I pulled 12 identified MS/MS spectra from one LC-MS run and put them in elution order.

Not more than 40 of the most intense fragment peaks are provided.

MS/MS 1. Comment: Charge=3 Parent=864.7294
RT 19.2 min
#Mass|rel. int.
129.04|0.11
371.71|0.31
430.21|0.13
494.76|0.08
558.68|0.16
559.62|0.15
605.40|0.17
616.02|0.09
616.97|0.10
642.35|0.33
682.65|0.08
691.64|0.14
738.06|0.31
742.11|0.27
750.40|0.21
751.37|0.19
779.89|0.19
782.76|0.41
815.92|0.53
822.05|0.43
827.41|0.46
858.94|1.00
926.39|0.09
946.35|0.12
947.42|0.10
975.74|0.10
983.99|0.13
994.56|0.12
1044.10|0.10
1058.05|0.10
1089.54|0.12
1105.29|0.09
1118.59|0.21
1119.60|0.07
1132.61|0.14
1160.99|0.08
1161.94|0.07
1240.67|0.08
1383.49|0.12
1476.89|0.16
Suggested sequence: RTQSNDTSLDSGVDMNEHQSSRK
Chance of being right: 90%
Other candidates: nothing close
Mods: none
Peak labels: 129.04 is a1 or y1-H2O | 371.71 is y6^2+ | 558.68 is y9^2+ | 605.40 is y5 | 738.06 is y13^2+ | 858.94 is precursor-H2O^3+ | 926.39 is b17^2+ | 946.35 is y17^2+ | 994.56 is b18^2+ or y18-H2O^2+ | 1118.59 is b10 | 1119.60 is b10 iso1 | 1476.89 is b14

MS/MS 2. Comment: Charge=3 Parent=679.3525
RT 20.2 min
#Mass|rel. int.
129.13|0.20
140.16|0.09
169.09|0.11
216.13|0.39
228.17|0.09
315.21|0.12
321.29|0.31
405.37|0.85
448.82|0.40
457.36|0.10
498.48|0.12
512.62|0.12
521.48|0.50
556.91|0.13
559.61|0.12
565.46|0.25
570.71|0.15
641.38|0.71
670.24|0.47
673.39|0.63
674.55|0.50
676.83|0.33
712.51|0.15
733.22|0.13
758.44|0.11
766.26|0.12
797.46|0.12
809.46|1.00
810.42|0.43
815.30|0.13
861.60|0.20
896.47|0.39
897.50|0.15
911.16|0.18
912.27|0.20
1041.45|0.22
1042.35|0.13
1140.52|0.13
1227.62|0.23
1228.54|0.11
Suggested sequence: SQVKEGEGPEVSPAPSPGRK
Chance of being right: 99%
Other candidates: nothing close
Mods: none
Peak labels: 129.13 is y1-H2O | 216.13 is b2 | 315.21 is b3 | 321.29 is y6^2+ | 405.37 is y8^2+ | 448.82 is y9^2+ | 457.36 is y4 | 498.48 is y10^2+ | 521.48 is b10^2+ | 570.71 is b11^2+ | 641.38 is y6 | 673.39 is precursor-H2O^3+ | 712.51 is y7 | 733.22 is y15^2+ | 758.44 is b7 | 797.46 is y16^2+ or b8-H2O | 809.46 is y8 | 810.42 is y8 iso1 | 815.30 is b8 | 861.60 is y17^2+ | 896.47 is y9 | 897.50 is y9 iso1 | 911.16 is y18^2+ | 1041.45 is b10 | 1042.35 is b10 iso1 | 1140.52 is b11 | 1227.62 is b12 | 1228.54 is b12 iso1

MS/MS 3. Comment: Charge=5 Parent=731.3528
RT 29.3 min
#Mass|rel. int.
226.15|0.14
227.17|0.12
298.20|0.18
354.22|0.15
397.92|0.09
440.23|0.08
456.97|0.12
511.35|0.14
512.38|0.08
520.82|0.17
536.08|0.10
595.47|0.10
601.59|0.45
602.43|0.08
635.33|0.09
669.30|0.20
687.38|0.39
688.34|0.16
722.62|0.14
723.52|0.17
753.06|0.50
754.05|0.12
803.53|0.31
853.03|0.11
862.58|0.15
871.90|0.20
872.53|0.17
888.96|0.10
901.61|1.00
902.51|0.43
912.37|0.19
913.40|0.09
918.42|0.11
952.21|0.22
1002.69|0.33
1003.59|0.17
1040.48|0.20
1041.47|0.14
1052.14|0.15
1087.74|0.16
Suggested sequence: KAQEETPQQPEAAAAVTTPVTPAGHSHPETNSNEK
Chance of being right: 90%
Other candidates: nothing close
Mods: none
Peak labels: 440.23 is b4-NH3 | 520.82 is b9^2+ | 601.59 is y17^3+ | 635.33 is y18^3+ | 687.38 is b6 | 688.34 is b6 iso1 | 753.06 is y14^2+ | 803.53 is y15^2+ | 853.03 is y16^2+ | 871.90 is y26^3+ | 901.61 is y17^2+ | 912.37 is b8 | 913.40 is b8 iso1 | 918.42 is y8 | 952.21 is y18^2+ | 1002.69 is y19^2+ | 1040.48 is b9 | 1041.47 is b9 iso1 | 1052.14 is y20^2+ | 1087.74 is y21^2+

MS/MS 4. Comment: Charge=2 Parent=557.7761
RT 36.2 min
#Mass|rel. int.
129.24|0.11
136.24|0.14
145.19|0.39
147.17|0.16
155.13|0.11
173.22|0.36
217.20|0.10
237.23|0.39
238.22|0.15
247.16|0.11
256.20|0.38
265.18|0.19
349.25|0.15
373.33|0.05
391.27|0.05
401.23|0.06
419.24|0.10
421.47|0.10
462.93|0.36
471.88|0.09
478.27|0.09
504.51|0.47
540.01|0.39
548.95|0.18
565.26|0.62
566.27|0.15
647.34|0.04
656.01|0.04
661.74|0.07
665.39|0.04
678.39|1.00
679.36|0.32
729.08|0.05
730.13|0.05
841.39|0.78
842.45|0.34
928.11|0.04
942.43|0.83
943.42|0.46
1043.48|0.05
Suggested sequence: ATTYLSEAMK
Chance of being right: 99%
Other candidates: nothing close
Mods: none
Peak labels: 129.24 is y1-H2O | 136.24 is Y immonium | 145.19 is a2 | 147.17 is y1 | 155.13 is b2-H2O | 173.22 is b2 | 256.20 is b3-H2O | 349.25 is y3 | 419.24 is b4-H2O | 421.47 is y7^2+ | 471.88 is y8^2+ | 478.27 is y4 | 548.95 is precursor-H2O^2+ | 565.26 is y5 | 566.27 is y5 iso1 | 678.39 is y6 | 679.36 is y6 iso1 | 841.39 is y7 | 842.45 is y7 iso1 | 942.43 is y8 | 943.42 is y8 iso1 | 1043.48 is y9

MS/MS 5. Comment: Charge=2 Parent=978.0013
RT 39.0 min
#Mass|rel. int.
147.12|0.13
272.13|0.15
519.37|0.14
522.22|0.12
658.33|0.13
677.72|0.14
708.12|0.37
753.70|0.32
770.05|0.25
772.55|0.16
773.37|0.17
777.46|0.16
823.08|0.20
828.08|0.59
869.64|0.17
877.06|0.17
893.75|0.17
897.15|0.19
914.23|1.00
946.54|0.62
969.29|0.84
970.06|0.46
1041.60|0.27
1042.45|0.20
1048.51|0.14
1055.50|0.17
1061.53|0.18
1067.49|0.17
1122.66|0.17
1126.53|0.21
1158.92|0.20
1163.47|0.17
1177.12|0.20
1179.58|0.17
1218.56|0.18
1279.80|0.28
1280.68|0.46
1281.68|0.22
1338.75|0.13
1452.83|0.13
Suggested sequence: APFTSATHLDHVRPMFK
Chance of being right: 90%
Other candidates: nothing close
Mods: none
Peak labels: 147.12 is y1 | 522.22 is y4 | 658.33 is b7-H2O | 770.05 is y13^2+ | 777.46 is y6 | 914.23 is y7 | 969.29 is precursor-H2O^2+ | 1041.60 is b10 | 1042.45 is b10 iso1 | 1279.80 is y10

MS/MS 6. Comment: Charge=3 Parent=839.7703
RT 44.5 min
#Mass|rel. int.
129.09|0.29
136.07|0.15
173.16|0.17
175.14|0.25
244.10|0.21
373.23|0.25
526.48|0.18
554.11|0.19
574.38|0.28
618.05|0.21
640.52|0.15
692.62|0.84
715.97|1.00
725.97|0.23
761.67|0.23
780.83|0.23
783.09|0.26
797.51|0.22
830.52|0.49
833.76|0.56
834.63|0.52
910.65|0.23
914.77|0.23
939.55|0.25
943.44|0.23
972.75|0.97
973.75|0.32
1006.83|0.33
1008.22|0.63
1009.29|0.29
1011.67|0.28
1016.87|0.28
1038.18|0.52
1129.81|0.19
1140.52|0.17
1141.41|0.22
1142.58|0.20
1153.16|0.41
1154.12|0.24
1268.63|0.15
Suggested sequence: GWELPGGRPRQPVSTVPEGPASSR
Chance of being right: 90%
Other candidates: nothing close
Mods: none
Peak labels: 175.14 is y1 | 244.10 is b2 or y2-H2O | 373.23 is b3 | 554.11 is b10^2+ | 574.38 is y6 | 618.05 is b11^2+ | 640.52 is b6 | 715.97 is b13^2+ or y21^3+ | 939.55 is y18^2+ | 972.75 is b18^2+ | 1016.87 is y20^2+

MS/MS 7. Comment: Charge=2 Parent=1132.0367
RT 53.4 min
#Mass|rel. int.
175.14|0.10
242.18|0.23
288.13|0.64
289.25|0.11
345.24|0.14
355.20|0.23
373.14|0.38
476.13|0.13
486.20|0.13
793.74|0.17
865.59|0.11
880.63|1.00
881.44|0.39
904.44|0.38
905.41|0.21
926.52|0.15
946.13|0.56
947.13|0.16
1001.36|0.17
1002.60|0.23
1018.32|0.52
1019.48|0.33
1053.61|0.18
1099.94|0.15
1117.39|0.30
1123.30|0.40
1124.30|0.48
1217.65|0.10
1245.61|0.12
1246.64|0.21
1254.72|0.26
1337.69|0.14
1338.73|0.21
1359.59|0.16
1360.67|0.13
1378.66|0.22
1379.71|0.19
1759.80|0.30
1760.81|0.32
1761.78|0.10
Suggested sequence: ASTIMPSSSFHVNPTSSEDLR
Chance of being right: 90%
Other candidates: nothing close
Mods: none
Peak labels: 175.14 is y1 | 242.18 is b3-H2O | 288.13 is y2 | 345.24 is a4 | 355.20 is b4-H2O | 373.14 is b4 | 476.13 is a5 | 486.20 is b5-H2O | 880.63 is y16^2+ | 904.44 is y8 | 905.41 is y8 iso1 | 946.13 is y17^2+ | 1001.36 is y9-NH3 | 1002.60 is y18^2+ | 1018.32 is y9 | 1019.48 is y9 iso1 | 1117.39 is y10 | 1123.30 is precursor-H2O^2+ | 1245.61 is b12 | 1254.72 is y11 | 1359.59 is b13 | 1360.67 is b13 iso1 | 1759.80 is y16 | 1760.81 is y16 iso1

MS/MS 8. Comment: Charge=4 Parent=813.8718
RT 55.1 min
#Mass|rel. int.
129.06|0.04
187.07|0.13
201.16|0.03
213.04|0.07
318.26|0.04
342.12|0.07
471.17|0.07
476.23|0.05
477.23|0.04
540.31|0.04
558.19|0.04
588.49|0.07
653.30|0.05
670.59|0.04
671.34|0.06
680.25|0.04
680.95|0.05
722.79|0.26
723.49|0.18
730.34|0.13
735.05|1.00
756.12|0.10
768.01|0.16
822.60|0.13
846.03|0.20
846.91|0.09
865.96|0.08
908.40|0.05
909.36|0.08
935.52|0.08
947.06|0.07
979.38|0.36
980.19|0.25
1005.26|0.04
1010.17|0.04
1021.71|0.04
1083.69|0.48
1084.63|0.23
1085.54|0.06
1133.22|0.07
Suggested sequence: EGMPDEESLVPYSKPSFPSPGGHSSSGTSSSK
Chance of being right: 90%
Other candidates: nothing close
Mods: none
Peak labels: 129.06 is y1-H2O | 187.07 is b2 | 588.49 is y13^2+ | 653.30 is y7 | 680.25 is y15^2+ | 722.79 is y22^3+ | 723.49 is y8-NH3 | 756.12 is y23^3+ | 822.60 is y25^3+ | 846.03 is y18^2+ | 979.38 is y29^3+ | 1083.69 is y22^2+ | 1133.22 is y23^2+

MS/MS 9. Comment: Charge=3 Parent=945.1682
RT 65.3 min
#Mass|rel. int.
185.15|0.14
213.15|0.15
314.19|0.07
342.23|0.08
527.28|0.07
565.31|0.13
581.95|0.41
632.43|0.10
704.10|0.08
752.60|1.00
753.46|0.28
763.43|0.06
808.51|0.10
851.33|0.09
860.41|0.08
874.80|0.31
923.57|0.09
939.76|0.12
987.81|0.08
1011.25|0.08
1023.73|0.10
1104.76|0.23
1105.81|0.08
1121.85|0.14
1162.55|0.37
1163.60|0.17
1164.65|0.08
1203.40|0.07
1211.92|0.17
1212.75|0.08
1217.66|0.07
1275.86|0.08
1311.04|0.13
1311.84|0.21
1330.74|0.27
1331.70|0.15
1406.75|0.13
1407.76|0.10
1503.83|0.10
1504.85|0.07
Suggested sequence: VLAQDVYAKDNLPPFPASVKDGYAVR
Chance of being right: 99%
Other candidates: nothing close
Mods: none
Peak labels: 185.15 is a2 | 213.15 is b2 | 527.28 is b5 | 565.31 is y5 | 581.95 is y11^2+ | 704.10 is y13^2+ | 752.60 is y14^2+ | 808.51 is y7 | 860.41 is b8 | 874.80 is y24^3+ | 923.57 is y17^2+ | 987.81 is y18^2+ | 1104.76 is y20^2+ | 1162.55 is y11 | 1203.40 is y22-NH3^2+ | 1211.92 is y22^2+ | 1217.66 is b11 | 1275.86 is y23^2+ | 1311.04 is y24^2+ | 1330.74 is b12 | 1331.70 is b12 iso1 | 1406.75 is y13 | 1407.76 is y13 iso1 | 1503.83 is y14 | 1504.85 is y14 iso1

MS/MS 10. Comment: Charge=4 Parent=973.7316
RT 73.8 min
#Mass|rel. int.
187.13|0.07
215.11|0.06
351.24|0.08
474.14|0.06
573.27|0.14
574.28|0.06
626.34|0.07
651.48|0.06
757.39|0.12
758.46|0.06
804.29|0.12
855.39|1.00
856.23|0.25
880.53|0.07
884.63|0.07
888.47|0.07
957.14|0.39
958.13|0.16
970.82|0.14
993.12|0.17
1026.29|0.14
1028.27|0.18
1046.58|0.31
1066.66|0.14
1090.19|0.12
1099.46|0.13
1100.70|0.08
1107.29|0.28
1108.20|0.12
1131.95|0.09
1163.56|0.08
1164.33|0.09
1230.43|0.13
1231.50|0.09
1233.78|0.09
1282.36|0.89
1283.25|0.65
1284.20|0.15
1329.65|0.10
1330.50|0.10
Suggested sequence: IQDVGLMPMGGMVPGPVSAAAPASEAAEEEDVPKQKER
Chance of being right: 90%
Other candidates: nothing close
Mods: none
Peak labels: 626.34 is b6 | 757.39 is b7 | 758.46 is b7 iso1 | 855.39 is y25^3+ | 884.63 is y7 | 888.47 is y26^3+ | 957.14 is y17^2+ | 1028.27 is y19^2+ | 1099.46 is b11 | 1107.29 is y21^2+ | 1230.43 is b12 | 1231.50 is b12 iso1 | 1233.78 is y24^2+ | 1282.36 is y25^2+ | 1329.65 is b13 | 1330.50 is b13 iso1

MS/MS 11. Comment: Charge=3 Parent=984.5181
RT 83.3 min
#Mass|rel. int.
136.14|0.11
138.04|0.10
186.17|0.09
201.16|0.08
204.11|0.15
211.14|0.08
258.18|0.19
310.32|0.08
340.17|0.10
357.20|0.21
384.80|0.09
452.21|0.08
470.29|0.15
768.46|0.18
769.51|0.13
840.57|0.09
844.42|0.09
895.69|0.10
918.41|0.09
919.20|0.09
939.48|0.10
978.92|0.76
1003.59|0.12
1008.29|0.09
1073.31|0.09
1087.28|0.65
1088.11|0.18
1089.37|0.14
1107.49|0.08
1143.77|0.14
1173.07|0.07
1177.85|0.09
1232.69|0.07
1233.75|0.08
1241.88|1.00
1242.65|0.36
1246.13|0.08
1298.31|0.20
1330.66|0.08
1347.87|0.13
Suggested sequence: QEVLPVLPAPQKESAEQEGFADILSQK
Chance of being right: 90%
Other candidates: nothing close
Mods: none
Peak labels: 138.04 is y2^2+ | 258.18 is b2 | 340.17 is b3-NH3 | 357.20 is b3 | 452.21 is b4-H2O | 470.29 is b4 | 1087.28 is y20^2+ | 1107.49 is y10 | 1143.77 is y21^2+ | 1232.69 is y23-H2O^2+ | 1241.88 is y23^2+ | 1298.31 is y24^2+ | 1347.87 is y25^2+

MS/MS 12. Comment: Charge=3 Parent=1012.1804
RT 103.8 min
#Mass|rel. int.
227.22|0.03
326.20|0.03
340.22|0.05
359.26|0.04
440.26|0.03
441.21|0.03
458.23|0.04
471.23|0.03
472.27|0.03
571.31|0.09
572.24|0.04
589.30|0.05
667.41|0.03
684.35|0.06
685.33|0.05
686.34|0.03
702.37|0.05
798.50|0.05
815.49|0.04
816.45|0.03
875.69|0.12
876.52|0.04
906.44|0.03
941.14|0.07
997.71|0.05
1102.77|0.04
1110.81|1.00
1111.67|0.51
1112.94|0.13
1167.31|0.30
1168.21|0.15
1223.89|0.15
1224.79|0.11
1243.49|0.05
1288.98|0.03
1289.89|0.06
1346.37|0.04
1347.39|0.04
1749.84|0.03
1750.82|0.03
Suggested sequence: ETLNMLLPEIMPGLIQGYDNSESSVRK
Chance of being right: 90%
Other candidates: nothing close
Mods: none
Peak labels: 326.20 is b3-H2O | 440.26 is b4-H2O | 458.23 is b4 | 471.23 is y4-H2O | 571.31 is b5-H2O | 589.30 is b5 | 684.35 is b6-H2O | 702.37 is b6 | 815.49 is b7 | 816.45 is b7 iso1 | 875.69 is y16^2+ | 906.44 is y8 | 941.14 is y17^2+ | 997.71 is y18^2+ | 1110.81 is y20^2+ | 1112.94 is b20-H2O^2+ | 1167.31 is y21^2+ | 1223.89 is y22^2+ | 1346.37 is y24^2+ | 1749.84 is y16 | 1750.82 is y16 iso1

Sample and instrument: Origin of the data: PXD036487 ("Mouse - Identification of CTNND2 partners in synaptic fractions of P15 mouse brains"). Biological source: Mus musculus. Recorded for this sample: strain: Swiss; material: brain synaptic membrane fraction; time: postnatal day 15. Cleaved with trypsin. The instrument was Orbitrap Fusion, and the fragmentation method was HCD. MS2 resolution: low (0.5 m/z tolerance).